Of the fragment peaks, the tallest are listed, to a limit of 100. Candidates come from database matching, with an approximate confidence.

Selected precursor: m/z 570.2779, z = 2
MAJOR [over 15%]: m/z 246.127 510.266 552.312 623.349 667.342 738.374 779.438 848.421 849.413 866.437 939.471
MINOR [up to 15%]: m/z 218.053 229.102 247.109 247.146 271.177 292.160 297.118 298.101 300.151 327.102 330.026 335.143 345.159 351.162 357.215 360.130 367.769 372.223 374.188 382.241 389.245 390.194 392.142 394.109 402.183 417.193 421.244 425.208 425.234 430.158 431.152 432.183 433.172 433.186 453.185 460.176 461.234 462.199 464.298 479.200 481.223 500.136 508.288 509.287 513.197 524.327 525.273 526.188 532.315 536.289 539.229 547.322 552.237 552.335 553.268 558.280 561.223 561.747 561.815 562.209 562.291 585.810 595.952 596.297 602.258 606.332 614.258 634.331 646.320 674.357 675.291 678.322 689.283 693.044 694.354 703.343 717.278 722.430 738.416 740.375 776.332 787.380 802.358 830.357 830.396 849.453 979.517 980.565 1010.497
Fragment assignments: 389.245 (y3), 552.312 (y4), 667.342 (y5), 738.374 (y6), 866.437 (y7), 979.517 (y8), 402.183 (b3), 271.177 (y2-17), 372.223 (y3-17), 848.421 (y7-18), 849.413 (y7-17), 425.208 (y7-17^2), 246.127 (a2), 374.188 (a3)
Suggested sequence: C[Carbamidomethyl]IQADYTLR - confident
Cleavages seen: 6 of 8
Measured neutral mass: 1138.541 Da

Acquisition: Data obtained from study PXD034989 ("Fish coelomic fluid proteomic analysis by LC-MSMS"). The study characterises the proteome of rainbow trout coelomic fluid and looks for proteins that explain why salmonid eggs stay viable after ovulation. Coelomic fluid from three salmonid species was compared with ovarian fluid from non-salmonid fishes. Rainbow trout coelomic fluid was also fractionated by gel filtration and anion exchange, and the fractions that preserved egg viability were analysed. Digestion enzyme: trypsin. Acquired on timsTOF Pro.